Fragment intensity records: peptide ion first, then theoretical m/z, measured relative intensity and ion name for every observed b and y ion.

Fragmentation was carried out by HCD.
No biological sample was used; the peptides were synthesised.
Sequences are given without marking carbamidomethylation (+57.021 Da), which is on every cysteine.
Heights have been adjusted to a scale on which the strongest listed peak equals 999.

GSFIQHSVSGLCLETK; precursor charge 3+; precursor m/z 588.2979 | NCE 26
145.061 145 b2
147.113 237 y1
248.160 128 y2
292.129 127 b3
382.205 101 y6^2+
405.213 80 b4
454.231 300 y8^2+
490.287 278 y4
615.811 266 y11^2+
650.318 660 y5
679.840 264 y12^2+
736.382 999 y13^2+
809.917 812 y14^2+
820.423 450 y7
856.431 88 b8
907.455 851 y8
1000.485 101 b10
1093.556 116 y10

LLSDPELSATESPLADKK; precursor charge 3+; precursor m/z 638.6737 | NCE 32
147.113 221 y1
227.175 499 b2
275.208 232 y2
314.207 42 b3
336.208 63 y6^2+
390.235 111 y3
429.234 72 b4
461.272 93 y4
494.769 38 y9^2+
526.287 44 b5
573.804 49 y11^2+
574.356 26 y5
630.346 174 y12^2+
655.330 85 b6
671.409 264 y6
694.867 49 y13^2+
743.393 999 y14^2+
758.441 267 y7
768.414 34 b7
800.907 100 y15^2+
844.423 458 y16^2+
887.483 162 y8
900.965 75 y17^2+
988.531 310 y9
1059.568 247 y10
1146.600 486 y11
1259.684 166 y12
1388.727 37 y13
1485.780 22 y14

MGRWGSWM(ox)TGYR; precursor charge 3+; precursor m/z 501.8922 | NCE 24
173.089 5 b3^2+
175.119 29 y1
189.069 9 b2
248.629 36 y4^2+
322.147 104 y5^2+
338.182 59 y2
345.170 48 b3
395.204 322 y3
415.187 128 y6^2+
431.195 173 b7^2+
458.703 54 y7^2+
496.251 999 y4
504.713 166 b8^2+
531.250 29 b4
555.236 32 b9^2+
588.271 78 b5
643.287 438 y5
658.304 50 y10^2+
675.303 283 b6
686.814 530 y11^2+
829.366 30 y6
861.382 243 b7
1008.418 24 b8

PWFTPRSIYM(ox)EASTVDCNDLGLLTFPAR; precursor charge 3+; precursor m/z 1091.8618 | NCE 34
175.119 360 y1
246.156 62 y2
284.139 999 b2
343.209 818 y3
431.208 229 b3
490.277 465 y4
532.255 89 b4
574.798 48 b9^2+
591.325 511 y5
648.316 149 b10^2+
704.409 421 y6
712.837 186 b11^2+
748.356 133 b12^2+
817.493 173 y7
872.441 50 b7
874.515 680 y8
949.443 54 b16^2+
985.525 146 b8
987.599 464 y9
1102.625 183 y10
1148.589 160 b9
1216.668 210 y11
1376.699 248 y12
1424.667 85 b11
1491.726 361 y13
1495.704 77 b12
1495.723 77 y26^2+
1590.794 119 y14

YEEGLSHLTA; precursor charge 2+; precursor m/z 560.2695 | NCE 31
191.103 241 y2
293.113 999 b2
408.680 106 b7^2+
422.156 97 b3
441.246 187 y4
528.278 282 y5
641.362 97 y6
698.383 439 y7
827.426 642 y8
956.468 244 y9

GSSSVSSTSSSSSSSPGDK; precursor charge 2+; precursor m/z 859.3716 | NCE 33
145.061 76 b2
147.113 44 y1
232.093 67 b3
319.125 103 b4
319.161 45 y3
416.214 798 y4
418.193 90 b5
503.246 195 y5
505.225 62 b6
590.278 118 y6
677.310 155 y7
764.342 148 y8
851.374 198 y9
938.406 268 y10
1025.438 460 y11
1126.486 327 y12
1213.518 430 y13
1300.550 999 y14
1399.618 99 y15

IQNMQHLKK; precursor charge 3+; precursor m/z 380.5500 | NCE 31
147.113 999 y1
242.150 168 b2
275.208 523 y2
356.193 187 b3
388.292 317 y3
392.729 177 y6^2+
433.221 33 b7^2+
449.750 255 y7^2+
525.351 423 y4
653.409 211 y5
752.351 99 b6
784.450 254 y6
898.493 94 y7

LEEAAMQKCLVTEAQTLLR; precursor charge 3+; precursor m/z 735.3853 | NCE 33
175.119 139 y1
243.134 397 b2
288.203 64 y2
372.177 119 b3
401.287 60 y3
443.214 63 b4
466.264 11 y8^2+
502.335 140 y4
514.251 58 b5
531.241 82 b9^2+
587.783 12 b10^2+
630.393 227 y5
637.318 8 b11^2+
645.291 34 b6
701.430 437 y6
716.403 65 y12^2+
773.350 42 b7
780.432 16 y13^2+
830.473 357 y7
845.953 78 y14^2+
881.471 57 y15^2+
901.445 36 b8
902.434 41 b16^2+
916.990 78 y16^2+
931.521 999 y8
981.511 146 y17^2+
1030.589 268 y9
1046.032 46 y18^2+
1061.475 109 b9
1143.673 96 y10
1174.559 104 b10
1273.628 36 b11
1303.704 144 y11
1431.799 38 y12

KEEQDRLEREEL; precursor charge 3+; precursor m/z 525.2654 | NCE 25
132.102 51 y1
258.145 33 b2
387.187 11 b3
393.691 17 b6^2+
450.233 7 b7^2+
472.762 273 y7^2+
514.754 16 b8^2+
530.275 17 y8^2+
546.288 19 y4
592.805 7 b9^2+
594.304 74 y9^2+
630.273 32 b5
657.326 12 b10^2+
658.826 307 y10^2+
723.347 999 y11^2+
788.415 13 y6

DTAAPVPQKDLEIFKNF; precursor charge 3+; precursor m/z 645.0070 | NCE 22
166.086 66 y1
217.082 81 b2
280.129 17 y2
288.119 162 b3
359.156 294 b4
408.224 23 y3
512.259 17 b10^2+
555.293 77 y4
568.801 23 b11^2+
577.316 11 y9^2+
633.322 58 b12^2+
641.346 21 y10^2+
668.377 52 y5
689.864 256 b13^2+
689.872 256 y11^2+
739.406 20 y12^2+
787.932 999 y13^2+
797.419 56 y6
823.451 158 y14^2+
858.970 235 y15^2+
884.467 19 b16^2+
1023.511 13 b10
1025.530 10 y8

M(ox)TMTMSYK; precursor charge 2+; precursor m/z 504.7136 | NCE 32
147.113 360 y1
249.090 365 b2
310.176 309 y2
380.131 58 b3
380.672 27 y6^2+
397.208 543 y3
481.179 23 b4
528.249 470 y4
629.296 999 y5
760.337 878 y6
861.384 302 y7

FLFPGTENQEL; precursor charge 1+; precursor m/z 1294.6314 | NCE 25
261.160 9 b2
389.203 4 y3
408.228 8 b3
503.246 12 y4
505.281 5 b4
562.302 3 b5
632.289 10 y5
663.350 24 b6
733.336 12 y6
790.358 6 y7
792.393 63 b7
887.411 999 y8
906.436 32 b8
1034.479 406 y9
1034.494 406 b9
1147.563 6 y10
1163.537 93 b10

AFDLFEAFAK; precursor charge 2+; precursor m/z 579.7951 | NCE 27
147.113 43 y1
218.150 59 y2
219.113 307 b2
334.140 476 b3
365.218 67 y3
436.255 102 y4
565.298 219 y5
712.366 544 y6
723.335 58 b6
825.451 263 y7
940.477 999 y8